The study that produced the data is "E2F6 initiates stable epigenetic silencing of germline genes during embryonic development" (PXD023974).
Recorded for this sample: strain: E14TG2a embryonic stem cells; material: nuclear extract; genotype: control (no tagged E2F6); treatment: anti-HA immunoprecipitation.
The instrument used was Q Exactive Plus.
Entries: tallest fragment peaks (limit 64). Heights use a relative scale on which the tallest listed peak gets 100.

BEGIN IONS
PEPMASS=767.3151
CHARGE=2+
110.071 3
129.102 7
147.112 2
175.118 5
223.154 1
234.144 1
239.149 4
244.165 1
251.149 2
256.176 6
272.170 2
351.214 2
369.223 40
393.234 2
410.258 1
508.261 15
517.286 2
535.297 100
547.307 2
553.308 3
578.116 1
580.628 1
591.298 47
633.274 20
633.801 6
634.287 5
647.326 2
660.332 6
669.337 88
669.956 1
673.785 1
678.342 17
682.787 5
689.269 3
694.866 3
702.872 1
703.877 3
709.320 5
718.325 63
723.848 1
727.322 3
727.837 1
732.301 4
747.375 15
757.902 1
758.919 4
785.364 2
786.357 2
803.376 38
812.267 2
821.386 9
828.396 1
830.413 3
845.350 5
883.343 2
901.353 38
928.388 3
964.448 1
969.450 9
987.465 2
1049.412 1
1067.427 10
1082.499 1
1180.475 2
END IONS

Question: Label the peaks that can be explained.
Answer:
175.118 → y1
272.170 → y2
369.223 → y3
633.274 → y5
845.350 → y7
256.176 → b2
393.234 → b3
508.261 → b4
689.269 → b5
901.353 → b7
351.214 → y3-18
535.297 → y5-98
747.375 → y7-98
928.388 → y8-98
1180.475 → y10-98
239.149 → b2-17
591.298 → b5-98
803.376 → b7-98
883.343 → b7-18
1067.427 → b9-98
718.325 → precursor-98(2+)
110.071 → H immonium
634.287 → y5 M+1

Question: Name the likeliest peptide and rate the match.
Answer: {"VRHDT[+79.9663]PDPS[+79.9663]PPR": 0.99}

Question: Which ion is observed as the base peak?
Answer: It is y5-98 at m/z 535.297: the last 5 residues (PSPPR), charge 1+ after loss of phosphoric acid.